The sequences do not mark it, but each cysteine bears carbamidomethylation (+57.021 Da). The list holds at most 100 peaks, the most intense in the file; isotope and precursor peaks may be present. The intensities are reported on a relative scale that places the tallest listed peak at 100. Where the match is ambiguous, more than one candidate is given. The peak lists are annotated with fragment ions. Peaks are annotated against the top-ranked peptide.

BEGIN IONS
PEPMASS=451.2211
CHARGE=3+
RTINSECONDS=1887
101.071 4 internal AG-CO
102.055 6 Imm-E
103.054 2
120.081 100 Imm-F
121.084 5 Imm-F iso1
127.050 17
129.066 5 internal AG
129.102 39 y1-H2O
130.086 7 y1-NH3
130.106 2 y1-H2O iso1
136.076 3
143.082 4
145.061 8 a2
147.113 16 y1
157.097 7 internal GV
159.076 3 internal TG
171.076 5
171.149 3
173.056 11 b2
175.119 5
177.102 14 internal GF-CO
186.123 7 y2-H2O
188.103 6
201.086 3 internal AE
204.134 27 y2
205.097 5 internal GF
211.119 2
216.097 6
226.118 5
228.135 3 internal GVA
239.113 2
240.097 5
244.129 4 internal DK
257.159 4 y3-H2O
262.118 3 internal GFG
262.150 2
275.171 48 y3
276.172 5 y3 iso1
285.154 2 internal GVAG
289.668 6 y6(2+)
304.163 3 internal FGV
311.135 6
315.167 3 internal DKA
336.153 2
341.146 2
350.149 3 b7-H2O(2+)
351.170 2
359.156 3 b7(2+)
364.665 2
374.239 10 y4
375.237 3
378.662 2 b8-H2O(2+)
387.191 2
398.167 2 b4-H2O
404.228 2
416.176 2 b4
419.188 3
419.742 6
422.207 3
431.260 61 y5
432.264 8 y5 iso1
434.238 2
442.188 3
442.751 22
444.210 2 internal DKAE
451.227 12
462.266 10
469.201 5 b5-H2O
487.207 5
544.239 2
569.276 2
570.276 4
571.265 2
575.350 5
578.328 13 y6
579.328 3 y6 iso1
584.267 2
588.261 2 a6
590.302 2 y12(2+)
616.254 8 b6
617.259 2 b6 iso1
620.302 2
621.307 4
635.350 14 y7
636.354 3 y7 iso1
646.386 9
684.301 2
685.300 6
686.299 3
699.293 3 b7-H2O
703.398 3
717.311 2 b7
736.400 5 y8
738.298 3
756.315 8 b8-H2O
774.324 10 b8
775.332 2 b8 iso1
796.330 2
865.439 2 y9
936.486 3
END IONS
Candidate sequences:
1. GDDKAETGFGVAGK	99%
Elemental formula: C57H90N16O22
Mass error: -0.1 ppm
Cleavages seen: 11 of 13
Neutral mass: 1350.641 Da
Order taken from the database: G1-D2, D3-K4
Probably mixed in: NTDFAGM(ox)K, charge 2, m/z 450.20; its peaks: b2 216.10, y3 351.17, y4 422.21, y5 569.28, y6 684.30

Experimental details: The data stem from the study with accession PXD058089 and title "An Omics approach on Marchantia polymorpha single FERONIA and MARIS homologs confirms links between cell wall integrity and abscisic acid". Taxon: Marchantia polymorpha. Experimental condition: run type: fraction series; material: thallus with rhizoids; pooled conditions: Tak-1, Tak-2, Mpfer-1, Mpmri-1; extract: strong cation exchange fractionation; fraction: SCX fraction 5. Peptides were produced with trypsin as the protease. Fragmentation was carried out by HCD, with Q Exactive Plus as the instrument.